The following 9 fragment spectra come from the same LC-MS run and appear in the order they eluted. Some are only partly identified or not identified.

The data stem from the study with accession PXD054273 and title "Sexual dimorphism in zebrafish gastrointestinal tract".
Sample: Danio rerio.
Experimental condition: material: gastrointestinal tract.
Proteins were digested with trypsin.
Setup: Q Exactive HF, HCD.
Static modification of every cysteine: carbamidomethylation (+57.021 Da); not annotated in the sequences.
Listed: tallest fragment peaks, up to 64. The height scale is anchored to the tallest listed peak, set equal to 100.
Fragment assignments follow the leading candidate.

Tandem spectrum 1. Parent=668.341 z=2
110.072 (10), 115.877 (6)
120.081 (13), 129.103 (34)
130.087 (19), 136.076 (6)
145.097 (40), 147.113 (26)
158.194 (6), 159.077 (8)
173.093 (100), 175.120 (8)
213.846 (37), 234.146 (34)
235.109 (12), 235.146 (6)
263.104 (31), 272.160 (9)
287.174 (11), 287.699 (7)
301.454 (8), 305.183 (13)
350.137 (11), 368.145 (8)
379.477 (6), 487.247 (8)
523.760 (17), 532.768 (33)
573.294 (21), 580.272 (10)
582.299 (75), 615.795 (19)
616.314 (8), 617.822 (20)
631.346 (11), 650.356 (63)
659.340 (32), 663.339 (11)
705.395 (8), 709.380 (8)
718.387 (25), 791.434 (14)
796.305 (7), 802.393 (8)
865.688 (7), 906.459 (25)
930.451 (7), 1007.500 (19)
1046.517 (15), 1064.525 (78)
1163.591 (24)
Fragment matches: y1 = 147.113, y2 = 234.146, y3 = 305.183, y6 = 663.339, y7 = 791.434, y8 = 906.459, y9 = 1007.500, y10 = 1064.525, y10²⁺ = 532.768, y11 = 1163.591, y11²⁺ = 582.299, y12²⁺ = 617.822, b2 = 173.093, b3 = 272.160, b8 = 802.393, b9 = 930.451, y1-H2O = 129.103, y1-NH3 = 130.087, y3-H2O = 287.174, y10-H2O = 1046.517, y10-H2O²⁺ = 523.760, y11-H2O²⁺ = 573.294, a2 = 145.097, precursor-H2O²⁺ = 659.340, internal GT = 159.077
Possible peptides:
1. TAVGTDKEQTASK (99%)
Bond coverage: 12 of 12
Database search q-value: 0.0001
Neutral mass: 1334.667 Da

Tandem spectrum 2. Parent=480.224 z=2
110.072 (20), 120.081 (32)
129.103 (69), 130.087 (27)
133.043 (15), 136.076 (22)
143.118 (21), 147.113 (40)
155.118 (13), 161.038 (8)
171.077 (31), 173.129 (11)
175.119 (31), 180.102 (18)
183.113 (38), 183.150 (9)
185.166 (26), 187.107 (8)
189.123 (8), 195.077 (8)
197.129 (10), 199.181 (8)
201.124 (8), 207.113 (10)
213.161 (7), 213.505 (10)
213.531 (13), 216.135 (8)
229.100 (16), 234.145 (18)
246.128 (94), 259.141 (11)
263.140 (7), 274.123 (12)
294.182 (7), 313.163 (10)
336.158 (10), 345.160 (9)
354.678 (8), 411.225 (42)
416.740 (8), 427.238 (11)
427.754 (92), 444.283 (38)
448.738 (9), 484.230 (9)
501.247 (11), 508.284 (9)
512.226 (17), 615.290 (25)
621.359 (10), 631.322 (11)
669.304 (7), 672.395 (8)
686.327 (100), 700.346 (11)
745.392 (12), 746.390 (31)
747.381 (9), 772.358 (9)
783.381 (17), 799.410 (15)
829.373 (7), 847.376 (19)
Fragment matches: y1 = 175.119, y3 = 501.247, y4 = 615.290, y5 = 686.327, y6 = 799.410, b2 = 274.123, b3 = 345.160, y5-NH3 = 669.304, a1 = 133.043, a2 = 246.128, imm. Y = 136.076
Possible peptides:
1. CLANYYR (95%)
Bond coverage: 5 of 6
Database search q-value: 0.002
Neutral mass: 958.433 Da

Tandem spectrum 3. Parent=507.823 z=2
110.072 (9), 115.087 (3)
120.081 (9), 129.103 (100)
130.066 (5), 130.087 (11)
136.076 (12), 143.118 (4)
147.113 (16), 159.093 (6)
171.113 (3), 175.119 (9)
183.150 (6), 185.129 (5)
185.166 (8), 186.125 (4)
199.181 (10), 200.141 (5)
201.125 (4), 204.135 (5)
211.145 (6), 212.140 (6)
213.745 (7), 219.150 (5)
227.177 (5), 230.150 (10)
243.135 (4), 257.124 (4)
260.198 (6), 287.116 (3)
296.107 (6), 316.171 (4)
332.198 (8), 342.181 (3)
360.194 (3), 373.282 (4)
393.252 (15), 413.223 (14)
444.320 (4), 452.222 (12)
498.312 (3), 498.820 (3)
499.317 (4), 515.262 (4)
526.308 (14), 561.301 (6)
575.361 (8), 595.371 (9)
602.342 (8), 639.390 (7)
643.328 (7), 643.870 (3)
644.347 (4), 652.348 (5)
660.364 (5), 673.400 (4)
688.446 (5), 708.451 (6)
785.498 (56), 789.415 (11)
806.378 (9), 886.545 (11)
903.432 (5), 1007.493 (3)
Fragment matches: y1 = 147.113, y2 = 260.198, y3 = 373.282, y4 = 444.320, y5 = 575.361, y6 = 688.446, y7 = 785.498, y7²⁺ = 393.252, y8 = 886.545, b2 = 230.150, y1-H2O = 129.103, y1-NH3 = 130.087, b2-H2O = 212.140, precursor-H2O²⁺ = 498.820, internal LMA = 316.171, internal PLMA = 413.223, internal PLMAI = 526.308, internal PLMAIL = 639.390, precursor-H2O²⁺+i = 499.317
Possible peptides:
1. KTPLMAILK (99%)
Bond coverage: 8 of 8
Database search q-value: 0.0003
Neutral mass: 1013.631 Da

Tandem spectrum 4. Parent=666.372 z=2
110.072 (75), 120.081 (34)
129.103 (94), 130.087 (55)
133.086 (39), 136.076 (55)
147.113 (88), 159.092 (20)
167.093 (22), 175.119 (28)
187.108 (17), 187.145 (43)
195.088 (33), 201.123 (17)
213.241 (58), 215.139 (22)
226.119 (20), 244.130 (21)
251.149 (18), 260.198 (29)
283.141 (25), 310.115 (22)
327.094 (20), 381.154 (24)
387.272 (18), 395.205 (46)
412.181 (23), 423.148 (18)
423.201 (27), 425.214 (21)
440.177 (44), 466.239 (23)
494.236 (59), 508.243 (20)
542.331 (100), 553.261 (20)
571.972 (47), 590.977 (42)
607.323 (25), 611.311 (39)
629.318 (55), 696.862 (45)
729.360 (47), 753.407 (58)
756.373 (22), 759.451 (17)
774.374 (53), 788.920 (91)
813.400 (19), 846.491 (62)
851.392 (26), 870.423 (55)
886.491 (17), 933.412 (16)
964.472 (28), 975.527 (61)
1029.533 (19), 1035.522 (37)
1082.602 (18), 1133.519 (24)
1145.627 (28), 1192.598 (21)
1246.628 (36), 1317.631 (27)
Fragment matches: y1 = 175.119, y3 = 387.272, y6 = 759.451, y7 = 846.491, y8 = 975.527, y10 = 1145.627, b2 = 187.108, b3 = 244.130, b3-H2O = 226.119
Possible peptides:
1. VSGLESCVIVIR (90%)
Bond coverage: 7 of 11
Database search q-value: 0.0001
Neutral mass: 1330.729 Da

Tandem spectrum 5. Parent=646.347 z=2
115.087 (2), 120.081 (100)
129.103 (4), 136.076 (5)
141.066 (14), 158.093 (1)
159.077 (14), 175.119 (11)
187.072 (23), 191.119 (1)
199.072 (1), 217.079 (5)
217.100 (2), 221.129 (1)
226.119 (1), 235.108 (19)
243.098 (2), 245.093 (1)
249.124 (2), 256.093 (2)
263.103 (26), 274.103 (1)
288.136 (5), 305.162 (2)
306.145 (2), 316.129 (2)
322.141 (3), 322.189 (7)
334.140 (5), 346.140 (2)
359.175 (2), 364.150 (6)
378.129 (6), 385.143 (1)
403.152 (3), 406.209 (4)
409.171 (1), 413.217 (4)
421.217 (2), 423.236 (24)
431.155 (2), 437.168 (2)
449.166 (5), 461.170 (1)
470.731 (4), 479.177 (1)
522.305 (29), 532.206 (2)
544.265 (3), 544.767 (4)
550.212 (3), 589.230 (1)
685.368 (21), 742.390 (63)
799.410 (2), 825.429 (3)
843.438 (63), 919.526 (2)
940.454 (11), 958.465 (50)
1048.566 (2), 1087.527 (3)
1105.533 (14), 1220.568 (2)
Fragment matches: y8 = 919.526, y9 = 1048.566, y1-H2O = 129.103, b2-H2O = 226.119, imm. F = 120.081
Possible peptides:
1. DKEDFLGQVLK (60%)
Neutral mass: 1290.679 Da
Probably mixed in: ADFDTGYVTFR [z=2] - y1 = 175.119, b2 = 187.072, y2 = 322.189, b3 = 334.140, y3 = 423.236, b4 = 449.166, y4 = 522.305, b5 = 550.212, y5 = 685.368, y6 = 742.390, y7 = 843.438, y8 = 958.465, y9 = 1105.533

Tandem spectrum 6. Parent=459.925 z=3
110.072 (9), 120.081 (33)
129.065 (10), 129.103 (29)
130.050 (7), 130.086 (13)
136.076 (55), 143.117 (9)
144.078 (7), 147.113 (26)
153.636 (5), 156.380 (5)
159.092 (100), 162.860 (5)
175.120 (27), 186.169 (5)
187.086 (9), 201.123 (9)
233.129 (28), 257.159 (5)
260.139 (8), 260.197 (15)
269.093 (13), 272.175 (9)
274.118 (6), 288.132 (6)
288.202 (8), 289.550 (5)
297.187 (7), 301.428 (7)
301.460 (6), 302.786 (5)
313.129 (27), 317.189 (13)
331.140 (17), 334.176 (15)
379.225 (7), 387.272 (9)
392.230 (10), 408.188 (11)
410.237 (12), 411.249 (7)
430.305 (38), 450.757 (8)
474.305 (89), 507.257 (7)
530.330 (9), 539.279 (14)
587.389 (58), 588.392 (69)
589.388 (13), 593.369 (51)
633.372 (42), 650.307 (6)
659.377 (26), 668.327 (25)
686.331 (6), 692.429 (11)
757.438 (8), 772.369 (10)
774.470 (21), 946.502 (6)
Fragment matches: y1 = 147.113, y2 = 260.197, y4 = 430.305, y5 = 593.369, y5²⁺ = 297.187, y6 = 692.429, y7²⁺ = 411.249, b6 = 686.331, y1-H2O = 129.103, y1-NH3 = 130.086, b4-H2O = 410.237, b5-H2O = 539.279, b6-H2O = 668.327, internal YGL = 334.176, imm. Y = 136.076
Possible peptides:
1. EGKLEEVYGLLK (99%)
Bond coverage: 6 of 11
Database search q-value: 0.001
Neutral mass: 1376.753 Da

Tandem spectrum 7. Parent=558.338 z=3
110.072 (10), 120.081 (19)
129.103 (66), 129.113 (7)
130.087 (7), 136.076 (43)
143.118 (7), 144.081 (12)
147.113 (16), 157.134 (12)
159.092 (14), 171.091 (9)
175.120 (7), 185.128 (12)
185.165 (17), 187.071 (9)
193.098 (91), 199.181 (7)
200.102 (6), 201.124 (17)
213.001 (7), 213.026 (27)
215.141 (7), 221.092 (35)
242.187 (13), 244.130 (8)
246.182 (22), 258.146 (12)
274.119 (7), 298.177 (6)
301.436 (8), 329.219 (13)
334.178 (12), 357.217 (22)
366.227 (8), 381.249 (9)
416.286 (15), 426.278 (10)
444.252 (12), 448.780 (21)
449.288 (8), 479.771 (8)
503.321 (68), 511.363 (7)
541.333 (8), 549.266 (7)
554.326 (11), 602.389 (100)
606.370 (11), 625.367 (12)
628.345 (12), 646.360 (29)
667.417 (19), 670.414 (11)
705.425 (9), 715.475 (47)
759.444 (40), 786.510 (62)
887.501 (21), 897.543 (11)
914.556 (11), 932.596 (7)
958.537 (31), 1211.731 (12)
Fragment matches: y1 = 147.113, y2 = 246.182, y4 = 416.286, y5 = 503.321, y6 = 602.389, y7 = 715.475, y8 = 786.510, y9 = 914.556, y12 = 1211.731, y12²⁺ = 606.370, y13²⁺ = 670.414, b2 = 221.092, b3 = 334.178, b6 = 646.360, b7 = 759.444, b8 = 887.501, b8²⁺ = 444.252, b9 = 958.537, b9²⁺ = 479.771, y1-H2O = 129.103, y1-NH3 = 130.087, y9-NH3 = 897.543, y9-H2O²⁺ = 448.780, b6-H2O = 628.345, b14-H2O²⁺ = 705.425, a2 = 193.098, internal AI-CO = 157.134, internal AI = 185.128, internal QA = 200.102, internal SI = 201.124, internal IK = 242.187, internal VSG = 244.130, internal SGI = 258.146, internal PSI = 298.177, internal IVSG = 357.217, imm. Y = 136.076
Possible peptides:
1. GYIKPSIQAIVSGIVK (99%)
Bond coverage: 12 of 15
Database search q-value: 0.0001
Neutral mass: 1671.992 Da

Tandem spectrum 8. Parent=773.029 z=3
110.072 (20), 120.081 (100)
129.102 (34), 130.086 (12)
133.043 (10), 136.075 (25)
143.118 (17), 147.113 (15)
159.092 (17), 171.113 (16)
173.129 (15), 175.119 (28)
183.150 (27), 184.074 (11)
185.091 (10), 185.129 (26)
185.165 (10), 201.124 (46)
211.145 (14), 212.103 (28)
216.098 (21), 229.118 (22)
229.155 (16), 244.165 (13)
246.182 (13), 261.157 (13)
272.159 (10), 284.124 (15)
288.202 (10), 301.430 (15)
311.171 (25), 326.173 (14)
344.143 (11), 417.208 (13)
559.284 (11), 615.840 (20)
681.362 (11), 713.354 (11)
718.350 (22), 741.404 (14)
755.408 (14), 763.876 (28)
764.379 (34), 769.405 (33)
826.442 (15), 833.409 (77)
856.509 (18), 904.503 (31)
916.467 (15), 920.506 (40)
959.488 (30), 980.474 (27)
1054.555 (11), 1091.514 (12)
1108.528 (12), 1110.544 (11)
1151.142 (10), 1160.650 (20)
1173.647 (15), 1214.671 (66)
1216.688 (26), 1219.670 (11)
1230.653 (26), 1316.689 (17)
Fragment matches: y1 = 147.113, y2 = 246.182, y7 = 833.409, y7²⁺ = 417.208, y8 = 980.474, y9 = 1108.528, y12²⁺ = 713.354, b2 = 229.118, y1-H2O = 129.102, y1-NH3 = 130.086, y2-NH3 = 229.155, y6-H2O = 718.350, y7-CH4SO = 769.405, y9-NH3 = 1091.514, y12-CH4SO²⁺ = 681.362, a2 = 201.124, internal PLD = 326.173, imm. F = 120.081
Possible peptides:
1. EVFTDADNFGIQFPLDM[Oxidation]DVK (90%)
Bond coverage: 7 of 19
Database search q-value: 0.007
Neutral mass: 2316.065 Da

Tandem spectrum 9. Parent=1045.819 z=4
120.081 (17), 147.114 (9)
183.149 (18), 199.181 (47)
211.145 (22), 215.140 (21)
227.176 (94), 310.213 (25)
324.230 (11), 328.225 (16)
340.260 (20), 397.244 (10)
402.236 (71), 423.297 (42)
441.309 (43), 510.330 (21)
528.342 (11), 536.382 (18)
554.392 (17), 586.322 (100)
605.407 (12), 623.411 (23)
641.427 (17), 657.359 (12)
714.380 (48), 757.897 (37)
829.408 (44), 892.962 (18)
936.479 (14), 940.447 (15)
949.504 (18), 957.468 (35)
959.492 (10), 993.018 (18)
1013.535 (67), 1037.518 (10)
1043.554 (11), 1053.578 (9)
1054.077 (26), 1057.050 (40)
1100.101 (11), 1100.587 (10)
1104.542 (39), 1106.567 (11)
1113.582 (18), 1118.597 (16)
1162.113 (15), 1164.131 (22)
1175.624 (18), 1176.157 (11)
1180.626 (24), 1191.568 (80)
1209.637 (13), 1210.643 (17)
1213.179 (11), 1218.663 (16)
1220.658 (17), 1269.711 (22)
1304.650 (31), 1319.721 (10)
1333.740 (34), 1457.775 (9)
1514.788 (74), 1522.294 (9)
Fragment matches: y1 = 147.114, y4 = 402.236, y6 = 586.322, y7 = 657.359, y8 = 714.380, y9 = 829.408, y10 = 957.468, y11 = 1104.542, y12 = 1191.568, y13 = 1304.650, y15 = 1514.788, y15²⁺ = 757.897, y25²⁺ = 1319.721, y34³⁺ = 1180.626, y35³⁺ = 1209.637, b2 = 227.176, b3 = 340.260, b4 = 441.309, b5 = 554.392, b6 = 641.427, b23²⁺ = 1213.179, b24²⁺ = 1269.711, b25²⁺ = 1333.740, y10-NH3 = 940.447, b4-H2O = 423.297, b5-H2O = 536.382, b6-H2O = 623.411, a2 = 199.181, internal PL-CO = 183.149, internal PL = 211.145, internal LT = 215.140, internal LLT-H2O = 310.213, internal PLL = 324.230, internal LLT = 328.225, imm. F = 120.081
Possible peptides:
1. LLLTLSPPEAAADLHRPLAQSMVLQPLLSFQDGAPSPGTK (90%)
Bond coverage: 19 of 39
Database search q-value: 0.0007
Neutral mass: 4179.247 Da